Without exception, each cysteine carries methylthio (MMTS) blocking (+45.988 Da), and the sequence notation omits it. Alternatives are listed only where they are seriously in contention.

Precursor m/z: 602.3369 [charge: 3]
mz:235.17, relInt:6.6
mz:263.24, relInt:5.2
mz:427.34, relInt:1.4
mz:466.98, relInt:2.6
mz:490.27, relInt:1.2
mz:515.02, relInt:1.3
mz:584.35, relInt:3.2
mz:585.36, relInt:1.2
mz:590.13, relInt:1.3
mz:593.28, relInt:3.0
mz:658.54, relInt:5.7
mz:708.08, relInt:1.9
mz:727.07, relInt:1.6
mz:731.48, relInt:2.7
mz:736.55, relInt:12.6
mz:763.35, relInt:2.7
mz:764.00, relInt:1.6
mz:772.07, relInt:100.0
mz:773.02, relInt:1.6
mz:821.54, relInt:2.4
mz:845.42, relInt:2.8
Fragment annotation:
m/z 584.35: y5+
m/z 731.48: y6+ +F
m/z 845.42: y7+ +N
m/z 658.54: y11++
m/z 736.55: y13++ +GV
m/z 772.07: y14++ +A
m/z 263.24: b2+ +YV
m/z 490.27: b5+ +AGV
m/z 235.17: a2+
m/z 585.36: y5+ isotope
Leading candidate: YVAGVDKNINFNLPLK
Posterior probability: 0.95
Alternative assignments: YVAGIDKNVNFNLPLK [0.05]
More than one peptide fits the precursor and some of the fragments.
Modifications: none
Elemental formula: C84H133N21O23
Backbone bonds with an ion: 6 of 15
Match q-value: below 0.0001
Neutral mass: 1803.989 Da

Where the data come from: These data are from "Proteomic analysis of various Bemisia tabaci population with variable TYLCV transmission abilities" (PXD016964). Organism: Bemisia tabaci. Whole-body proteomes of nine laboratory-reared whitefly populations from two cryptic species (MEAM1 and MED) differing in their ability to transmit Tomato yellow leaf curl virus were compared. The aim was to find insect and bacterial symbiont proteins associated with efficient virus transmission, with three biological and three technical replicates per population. Experimental condition: material: whole adult insects; medium: cotton seedlings. enzyme=trypsin. The data come from LTQ Orbitrap Velos. Fragment tolerance: 0.5 m/z.